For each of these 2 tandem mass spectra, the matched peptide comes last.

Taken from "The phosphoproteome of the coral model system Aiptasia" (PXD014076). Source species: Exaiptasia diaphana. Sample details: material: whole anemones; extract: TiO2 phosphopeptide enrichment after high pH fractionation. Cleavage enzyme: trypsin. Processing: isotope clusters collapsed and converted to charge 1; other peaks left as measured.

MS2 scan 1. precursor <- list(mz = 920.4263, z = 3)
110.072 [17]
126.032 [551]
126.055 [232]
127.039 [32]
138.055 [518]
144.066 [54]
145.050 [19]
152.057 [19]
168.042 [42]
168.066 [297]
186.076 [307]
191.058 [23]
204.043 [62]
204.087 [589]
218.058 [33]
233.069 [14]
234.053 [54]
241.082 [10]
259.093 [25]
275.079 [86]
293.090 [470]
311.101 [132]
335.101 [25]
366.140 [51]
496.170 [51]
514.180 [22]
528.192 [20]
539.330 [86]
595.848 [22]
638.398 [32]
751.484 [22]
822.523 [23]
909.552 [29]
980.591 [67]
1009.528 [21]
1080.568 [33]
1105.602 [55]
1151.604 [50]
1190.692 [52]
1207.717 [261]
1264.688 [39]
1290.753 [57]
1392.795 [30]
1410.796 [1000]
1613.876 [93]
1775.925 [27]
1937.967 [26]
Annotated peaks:
y5 539.330
y6 +V 638.398
y7 +L 751.484
y8 +A 822.523
y9 +S 909.552
y10 +A 980.591
HexNAc fragment oxonium 138.055
HexNAc fragment oxonium 144.066
HexNAc-2H2O oxonium 168.066
HexNAc-H2O oxonium 186.076
HexNAc oxonium 204.087
HexHexNAc oxonium 366.140
Hex2HexNAc oxonium 528.192
Y0 1207.717
Y1 1410.796
Y2 1613.876
Y3 1775.925
Y4 1937.967
imm H 110.072
Possible sequences:
1. INASALVHAALK plus an N-glycan near 1550 Da; its composition is open, taking the precursor as the M+2 isotope peak: 90%

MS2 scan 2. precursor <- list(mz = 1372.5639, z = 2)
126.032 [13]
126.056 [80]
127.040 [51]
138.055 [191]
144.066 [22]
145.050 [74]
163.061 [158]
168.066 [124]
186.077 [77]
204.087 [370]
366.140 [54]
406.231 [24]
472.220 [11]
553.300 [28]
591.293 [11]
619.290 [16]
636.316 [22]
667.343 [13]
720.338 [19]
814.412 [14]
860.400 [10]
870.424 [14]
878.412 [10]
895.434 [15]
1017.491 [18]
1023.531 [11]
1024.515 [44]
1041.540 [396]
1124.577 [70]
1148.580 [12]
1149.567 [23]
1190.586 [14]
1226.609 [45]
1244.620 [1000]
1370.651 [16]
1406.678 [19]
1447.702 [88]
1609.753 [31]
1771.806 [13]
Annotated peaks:
y4 406.231
y5 +F 553.300
y6 +N 667.343
y7 +F 814.412
b6 636.316
b9 +TSA 895.434
b5-NH3 472.220
b6-NH3 619.290
b7-NH3 720.338
b9-NH3 878.412
HexNAc fragment oxonium 138.055
HexNAc fragment oxonium 144.066
HexNAc-2H2O oxonium 168.066
HexNAc-H2O oxonium 186.077
HexNAc oxonium 204.087
HexHexNAc oxonium 366.140
Y0 1041.540
Y1 1244.620
Y2 1447.702
Y3 1609.753
Y4 1771.806
Possible sequences:
1. AGVFN[Glycan:HexNAc2Hex8]FTSAK: 90%